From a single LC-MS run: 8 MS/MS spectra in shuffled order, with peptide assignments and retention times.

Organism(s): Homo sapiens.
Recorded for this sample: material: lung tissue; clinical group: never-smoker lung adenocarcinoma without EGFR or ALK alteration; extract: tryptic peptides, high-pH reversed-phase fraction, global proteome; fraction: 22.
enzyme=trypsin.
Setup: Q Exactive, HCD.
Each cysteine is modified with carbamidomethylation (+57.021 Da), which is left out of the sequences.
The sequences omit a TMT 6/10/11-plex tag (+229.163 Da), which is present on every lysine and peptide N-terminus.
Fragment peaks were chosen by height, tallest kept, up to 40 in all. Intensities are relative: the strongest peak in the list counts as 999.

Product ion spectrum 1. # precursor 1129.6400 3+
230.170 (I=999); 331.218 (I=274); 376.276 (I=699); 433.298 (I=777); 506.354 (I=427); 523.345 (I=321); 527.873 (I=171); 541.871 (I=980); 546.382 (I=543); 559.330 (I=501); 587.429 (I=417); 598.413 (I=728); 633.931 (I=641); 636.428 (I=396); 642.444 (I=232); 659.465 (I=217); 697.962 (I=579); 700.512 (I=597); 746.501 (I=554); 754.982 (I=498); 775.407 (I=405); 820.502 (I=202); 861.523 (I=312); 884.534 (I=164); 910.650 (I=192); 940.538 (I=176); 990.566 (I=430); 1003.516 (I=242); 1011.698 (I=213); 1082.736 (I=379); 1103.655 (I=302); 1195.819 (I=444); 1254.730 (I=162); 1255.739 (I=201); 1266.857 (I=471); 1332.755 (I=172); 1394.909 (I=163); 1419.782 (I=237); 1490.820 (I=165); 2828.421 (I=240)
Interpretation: KLPLTALAQNMQEASTQLEDSLLGK (confidence 99%)
What each peak is:
230.170 (I=999) (cleaved tag); 331.218 (I=274) (none); 376.276 (I=699) (y1); 433.298 (I=777) (y2); 506.354 (I=427) (b5++); 523.345 (I=321) (none); 527.873 (I=171) (none); 541.871 (I=980) (b6++); 546.382 (I=543) (y3); 559.330 (I=501) (none); 587.429 (I=417) (b1); 598.413 (I=728) (b7++); 633.931 (I=641) (b8++); 636.428 (I=396) (none); 642.444 (I=232) (y4-NH3); 659.465 (I=217) (y4); 697.962 (I=579) (b9++); 700.512 (I=597) (b2); 746.501 (I=554) (y5); 754.982 (I=498) (b10++); 775.407 (I=405) (none); 820.502 (I=202) (b11++); 861.523 (I=312) (y6); 884.534 (I=164) (b12++); 910.650 (I=192) (b4); 940.538 (I=176) (b13-NH3++); 990.566 (I=430) (y7); 1003.516 (I=242) (none); 1011.698 (I=213) (b5); 1082.736 (I=379) (b6); 1103.655 (I=302) (y8); 1195.819 (I=444) (b7); 1254.730 (I=162) (none); 1255.739 (I=201) (none); 1266.857 (I=471) (b8); 1332.755 (I=172) (y10); 1394.909 (I=163) (b9); 1419.782 (I=237) (y11); 1490.820 (I=165) (y12); 2828.421 (I=240) (none)
RT: 180.6 min

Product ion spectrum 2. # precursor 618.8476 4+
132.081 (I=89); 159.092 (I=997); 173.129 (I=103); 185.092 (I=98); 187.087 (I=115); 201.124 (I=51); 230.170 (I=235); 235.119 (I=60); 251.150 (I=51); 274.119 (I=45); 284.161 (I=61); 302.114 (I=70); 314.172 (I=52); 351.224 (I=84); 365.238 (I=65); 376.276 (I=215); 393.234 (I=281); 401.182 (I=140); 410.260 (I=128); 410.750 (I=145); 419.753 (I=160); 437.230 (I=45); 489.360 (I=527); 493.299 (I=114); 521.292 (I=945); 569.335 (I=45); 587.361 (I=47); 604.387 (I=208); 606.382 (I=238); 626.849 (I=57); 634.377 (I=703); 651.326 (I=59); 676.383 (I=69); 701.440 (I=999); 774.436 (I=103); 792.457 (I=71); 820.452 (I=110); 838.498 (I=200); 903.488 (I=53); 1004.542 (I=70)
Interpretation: YQIWTTVVDWIHPDLK (confidence 99%)
What each peak is:
132.081 (I=89) (none); 159.092 (I=997) (Imm-W); 173.129 (I=103) (int TV-CO); 185.092 (I=98) (none); 187.087 (I=115) (none); 201.124 (I=51) (int TV); 230.170 (I=235) (cleaved tag); 235.119 (I=60) (int HP); 251.150 (I=51) (int IH); 274.119 (I=45) (int DW-CO); 284.161 (I=61) (none); 302.114 (I=70) (int DW); 314.172 (I=52) (int VVD); 351.224 (I=84) (y4++); 365.238 (I=65) (a1); 376.276 (I=215) (y1); 393.234 (I=281) (b1); 401.182 (I=140) (int VDW); 410.260 (I=128) (none); 410.750 (I=145) (y5-H2O++); 419.753 (I=160) (y5++); 437.230 (I=45) (int WIH); 489.360 (I=527) (y2); 493.299 (I=114) (a2); 521.292 (I=945) (b2); 569.335 (I=45) (y7++); 587.361 (I=47) (y3-NH3); 604.387 (I=208) (y3); 606.382 (I=238) (a3); 626.849 (I=57) (y8++); 634.377 (I=703) (b3); 651.326 (I=59) (none); 676.383 (I=69) (y9++); 701.440 (I=999) (y4); 774.436 (I=103) (none); 792.457 (I=71) (a4); 820.452 (I=110) (b4); 838.498 (I=200) (y5); 903.488 (I=53) (b5-H2O); 1004.542 (I=70) (b6-H2O)
RT: 179.1 min

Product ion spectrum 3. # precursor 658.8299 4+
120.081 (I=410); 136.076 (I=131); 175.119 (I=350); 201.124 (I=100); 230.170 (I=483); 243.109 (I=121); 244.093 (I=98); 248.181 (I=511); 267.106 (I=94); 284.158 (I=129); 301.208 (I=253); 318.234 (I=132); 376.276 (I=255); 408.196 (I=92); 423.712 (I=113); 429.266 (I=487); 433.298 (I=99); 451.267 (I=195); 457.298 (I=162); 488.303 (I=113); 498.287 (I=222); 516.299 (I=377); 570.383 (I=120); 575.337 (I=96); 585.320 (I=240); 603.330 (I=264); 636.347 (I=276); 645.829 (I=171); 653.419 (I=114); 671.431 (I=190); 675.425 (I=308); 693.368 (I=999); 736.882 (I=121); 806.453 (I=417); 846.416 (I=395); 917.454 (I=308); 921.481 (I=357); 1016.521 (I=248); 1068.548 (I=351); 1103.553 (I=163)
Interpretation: AQSSQDAVSSM[Oxidation]NLFDLGGQYLR (confidence 99%)
What each peak is:
120.081 (I=410) (Imm-F); 136.076 (I=131) (Imm-Y); 175.119 (I=350) (y1); 201.124 (I=100) (none); 230.170 (I=483) (cleaved tag); 243.109 (I=121) (int GGQ); 244.093 (I=98) (int QD); 248.181 (I=511) (none); 267.106 (I=94) (none); 284.158 (I=129) (none); 301.208 (I=253) (b1); 318.234 (I=132) (none); 376.276 (I=255) (none); 408.196 (I=92) (none); 423.712 (I=113) (none); 429.266 (I=487) (b2); 433.298 (I=99) (none); 451.267 (I=195) (y3); 457.298 (I=162) (none); 488.303 (I=113) (a3); 498.287 (I=222) (b3-H2O); 516.299 (I=377) (b3); 570.383 (I=120) (none); 575.337 (I=96) (a4); 585.320 (I=240) (b4-H2O); 603.330 (I=264) (b4); 636.347 (I=276) (y5); 645.829 (I=171) (none); 653.419 (I=114) (none); 671.431 (I=190) (none); 675.425 (I=308) (none); 693.368 (I=999) (y6); 736.882 (I=121) (none); 806.453 (I=417) (y7); 846.416 (I=395) (b6); 917.454 (I=308) (b7); 921.481 (I=357) (y8); 1016.521 (I=248) (b8); 1068.548 (I=351) (y9); 1103.553 (I=163) (b9)
RT: 154.1 min

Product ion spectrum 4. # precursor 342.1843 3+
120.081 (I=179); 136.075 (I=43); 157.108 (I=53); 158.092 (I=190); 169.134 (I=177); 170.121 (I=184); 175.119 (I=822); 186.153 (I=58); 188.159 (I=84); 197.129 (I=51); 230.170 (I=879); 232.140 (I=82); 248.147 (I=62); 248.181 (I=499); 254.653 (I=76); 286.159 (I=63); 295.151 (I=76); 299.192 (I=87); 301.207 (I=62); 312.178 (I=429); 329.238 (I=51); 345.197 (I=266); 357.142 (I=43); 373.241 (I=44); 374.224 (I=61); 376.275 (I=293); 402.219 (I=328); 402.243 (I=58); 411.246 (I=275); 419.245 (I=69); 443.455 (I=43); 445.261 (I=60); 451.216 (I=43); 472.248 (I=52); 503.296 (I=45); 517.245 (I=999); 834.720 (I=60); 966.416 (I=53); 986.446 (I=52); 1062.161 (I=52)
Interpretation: DGDPVHR (confidence 99%)
What each peak is:
120.081 (I=179) (none); 136.075 (I=43) (none); 157.108 (I=53) (y1-H2O); 158.092 (I=190) (y1-NH3); 169.134 (I=177) (int PV-CO); 170.121 (I=184) (none); 175.119 (I=822) (y1); 186.153 (I=58) (none); 188.159 (I=84) (none); 197.129 (I=51) (int PV); 230.170 (I=879) (cleaved tag); 232.140 (I=82) (none); 248.147 (I=62) (none); 248.181 (I=499) (none); 254.653 (I=76) (y4++); 286.159 (I=63) (none); 295.151 (I=76) (y2-NH3); 299.192 (I=87) (none); 301.207 (I=62) (none); 312.178 (I=429) (y2); 329.238 (I=51) (none); 345.197 (I=266) (b1); 357.142 (I=43) (none); 373.241 (I=44) (none); 374.224 (I=61) (a2); 376.275 (I=293) (none); 402.219 (I=328) (b2); 402.243 (I=58) (none); 411.246 (I=275) (y3); 419.245 (I=69) (none); 443.455 (I=43) (none); 445.261 (I=60) (none); 451.216 (I=43) (none); 472.248 (I=52) (none); 503.296 (I=45) (none); 517.245 (I=999) (b3); 834.720 (I=60) (none); 966.416 (I=53) (none); 986.446 (I=52) (none); 1062.161 (I=52) (none)
RT: 66.9 min

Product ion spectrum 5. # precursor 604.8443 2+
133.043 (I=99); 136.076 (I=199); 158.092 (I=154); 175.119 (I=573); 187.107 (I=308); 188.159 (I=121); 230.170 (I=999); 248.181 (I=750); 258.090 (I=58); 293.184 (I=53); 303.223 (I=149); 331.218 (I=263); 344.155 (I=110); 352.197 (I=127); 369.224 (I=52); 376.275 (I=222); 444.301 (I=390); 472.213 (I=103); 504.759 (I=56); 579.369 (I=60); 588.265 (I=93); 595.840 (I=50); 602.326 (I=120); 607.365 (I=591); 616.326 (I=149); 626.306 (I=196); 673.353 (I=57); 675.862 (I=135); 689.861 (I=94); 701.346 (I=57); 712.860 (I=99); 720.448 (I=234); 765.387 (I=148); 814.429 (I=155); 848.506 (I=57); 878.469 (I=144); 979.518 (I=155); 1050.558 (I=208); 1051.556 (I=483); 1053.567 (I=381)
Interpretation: TLYIQGER (confidence 99%)
What each peak is:
133.043 (I=99) (none); 136.076 (I=199) (Imm-Y); 158.092 (I=154) (y1-NH3); 175.119 (I=573) (y1); 187.107 (I=308) (none); 188.159 (I=121) (none); 230.170 (I=999) (cleaved tag); 248.181 (I=750) (none); 258.090 (I=58) (none); 293.184 (I=53) (none); 303.223 (I=149) (a1); 331.218 (I=263) (b1); 344.155 (I=110) (y3-NH3); 352.197 (I=127) (none); 369.224 (I=52) (none); 376.275 (I=222) (none); 444.301 (I=390) (b2); 472.213 (I=103) (y4-NH3); 504.759 (I=56) (none); 579.369 (I=60) (a3); 588.265 (I=93) (none); 595.840 (I=50) (precursor-H2O++); 602.326 (I=120) (y5); 607.365 (I=591) (b3); 616.326 (I=149) (none); 626.306 (I=196) (none); 673.353 (I=57) (none); 675.862 (I=135) (none); 689.861 (I=94) (none); 701.346 (I=57) (none); 712.860 (I=99) (none); 720.448 (I=234) (b4); 765.387 (I=148) (y6); 814.429 (I=155) (none); 848.506 (I=57) (b5); 878.469 (I=144) (y7); 979.518 (I=155) (none); 1050.558 (I=208) (none); 1051.556 (I=483) (none); 1053.567 (I=381) (none)
RT: 116.3 min

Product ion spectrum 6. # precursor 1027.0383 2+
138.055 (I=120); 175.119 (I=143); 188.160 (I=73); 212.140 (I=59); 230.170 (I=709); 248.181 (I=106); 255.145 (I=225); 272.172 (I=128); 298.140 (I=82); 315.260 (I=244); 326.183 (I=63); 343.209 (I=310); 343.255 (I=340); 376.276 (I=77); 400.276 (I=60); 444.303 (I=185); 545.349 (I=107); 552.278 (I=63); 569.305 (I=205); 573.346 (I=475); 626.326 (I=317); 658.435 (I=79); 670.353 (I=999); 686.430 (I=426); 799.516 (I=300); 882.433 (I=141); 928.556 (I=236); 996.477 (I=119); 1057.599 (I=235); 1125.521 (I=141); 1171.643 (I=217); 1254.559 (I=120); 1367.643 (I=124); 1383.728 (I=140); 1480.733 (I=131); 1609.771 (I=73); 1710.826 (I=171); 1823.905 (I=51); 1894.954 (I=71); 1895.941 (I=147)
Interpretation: LTELLEENPDTPEAPR (confidence 99%)
What each peak is:
138.055 (I=120) (none); 175.119 (I=143) (y1); 188.160 (I=73) (none); 212.140 (I=59) (none); 230.170 (I=709) (cleaved tag); 248.181 (I=106) (none); 255.145 (I=225) (y2-NH3); 272.172 (I=128) (y2); 298.140 (I=82) (int PEA); 315.260 (I=244) (a1); 326.183 (I=63) (y3-NH3); 343.209 (I=310) (y3); 343.255 (I=340) (b1); 376.276 (I=77) (none); 400.276 (I=60) (none); 444.303 (I=185) (b2); 545.349 (I=107) (a3); 552.278 (I=63) (y5-NH3); 569.305 (I=205) (y5); 573.346 (I=475) (b3); 626.326 (I=317) (none); 658.435 (I=79) (a4); 670.353 (I=999) (y6); 686.430 (I=426) (b4); 799.516 (I=300) (b5); 882.433 (I=141) (y8); 928.556 (I=236) (b6); 996.477 (I=119) (y9); 1057.599 (I=235) (b7); 1125.521 (I=141) (y10); 1171.643 (I=217) (b8); 1254.559 (I=120) (y11); 1367.643 (I=124) (y12); 1383.728 (I=140) (b10); 1480.733 (I=131) (y13); 1609.771 (I=73) (y14); 1710.826 (I=171) (y15); 1823.905 (I=51) (none); 1894.954 (I=71) (none); 1895.941 (I=147) (none)
RT: 159.2 min

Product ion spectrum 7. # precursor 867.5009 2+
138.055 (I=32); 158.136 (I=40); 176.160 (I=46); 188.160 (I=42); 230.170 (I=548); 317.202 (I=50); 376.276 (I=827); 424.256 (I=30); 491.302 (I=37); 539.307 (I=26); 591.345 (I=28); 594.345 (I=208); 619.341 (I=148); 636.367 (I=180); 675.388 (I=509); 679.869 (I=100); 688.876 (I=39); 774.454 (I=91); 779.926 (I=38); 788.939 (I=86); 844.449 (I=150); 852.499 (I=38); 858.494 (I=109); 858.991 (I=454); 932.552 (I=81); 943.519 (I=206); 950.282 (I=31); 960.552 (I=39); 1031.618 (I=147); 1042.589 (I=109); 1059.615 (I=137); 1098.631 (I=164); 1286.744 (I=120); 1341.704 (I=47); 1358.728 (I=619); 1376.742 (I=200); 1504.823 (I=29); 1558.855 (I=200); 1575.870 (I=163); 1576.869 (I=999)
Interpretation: SYRPGAVVPSDK (confidence 99%)
What each peak is:
138.055 (I=32) (none); 158.136 (I=40) (none); 176.160 (I=46) (none); 188.160 (I=42) (none); 230.170 (I=548) (cleaved tag); 317.202 (I=50) (b1); 376.276 (I=827) (y1); 424.256 (I=30) (int PGAVV); 491.302 (I=37) (y2); 539.307 (I=26) (none); 591.345 (I=28) (none); 594.345 (I=208) (none); 619.341 (I=148) (b3-NH3); 636.367 (I=180) (b3); 675.388 (I=509) (y4); 679.869 (I=100) (b11++); 688.876 (I=39) (none); 774.454 (I=91) (y5); 779.926 (I=38) (none); 788.939 (I=86) (none); 844.449 (I=150) (b6-NH3); 852.499 (I=38) (none); 858.494 (I=109) (precursor-H2O++); 858.991 (I=454) (precursor-NH3++); 932.552 (I=81) (a7); 943.519 (I=206) (b7-NH3); 950.282 (I=31) (none); 960.552 (I=39) (b7); 1031.618 (I=147) (a8); 1042.589 (I=109) (b8-NH3); 1059.615 (I=137) (b8); 1098.631 (I=164) (y9); 1286.744 (I=120) (none); 1341.704 (I=47) (b11-NH3); 1358.728 (I=619) (b11); 1376.742 (I=200) (none); 1504.823 (I=29) (none); 1558.855 (I=200) (none); 1575.870 (I=163) (none); 1576.869 (I=999) (none)
RT: 104.8 min

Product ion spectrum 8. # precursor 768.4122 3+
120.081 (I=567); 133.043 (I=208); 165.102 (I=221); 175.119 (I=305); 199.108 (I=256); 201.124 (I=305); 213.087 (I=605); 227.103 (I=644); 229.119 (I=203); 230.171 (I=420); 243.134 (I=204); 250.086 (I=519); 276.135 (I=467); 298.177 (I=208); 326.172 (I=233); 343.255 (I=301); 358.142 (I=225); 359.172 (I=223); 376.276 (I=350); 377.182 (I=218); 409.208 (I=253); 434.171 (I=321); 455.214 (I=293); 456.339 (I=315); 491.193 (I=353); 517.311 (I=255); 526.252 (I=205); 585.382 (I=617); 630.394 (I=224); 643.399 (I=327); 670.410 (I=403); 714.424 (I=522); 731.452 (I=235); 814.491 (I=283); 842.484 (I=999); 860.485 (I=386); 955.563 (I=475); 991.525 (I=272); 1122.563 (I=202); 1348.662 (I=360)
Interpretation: LLEEQLPEMMTELLASAR (confidence 99%)
What each peak is:
120.081 (I=567) (none); 133.043 (I=208) (none); 165.102 (I=221) (none); 175.119 (I=305) (y1); 199.108 (I=256) (none); 201.124 (I=305) (none); 213.087 (I=605) (none); 227.103 (I=644) (none); 229.119 (I=203) (none); 230.171 (I=420) (cleaved tag); 243.134 (I=204) (none); 250.086 (I=519) (none); 276.135 (I=467) (none); 298.177 (I=208) (none); 326.172 (I=233) (none); 343.255 (I=301) (b1); 358.142 (I=225) (int PEM); 359.172 (I=223) (none); 376.276 (I=350) (none); 377.182 (I=218) (none); 409.208 (I=253) (none); 434.171 (I=321) (none); 455.214 (I=293) (none); 456.339 (I=315) (b2); 491.193 (I=353) (none); 517.311 (I=255) (y5); 526.252 (I=205) (none); 585.382 (I=617) (b3); 630.394 (I=224) (y6); 643.399 (I=327) (none); 670.410 (I=403) (none); 714.424 (I=522) (b4); 731.452 (I=235) (none); 814.491 (I=283) (a5); 842.484 (I=999) (b5); 860.485 (I=386) (y8); 955.563 (I=475) (b6); 991.525 (I=272) (y9); 1122.563 (I=202) (y10); 1348.662 (I=360) (y12)
RT: 181.4 min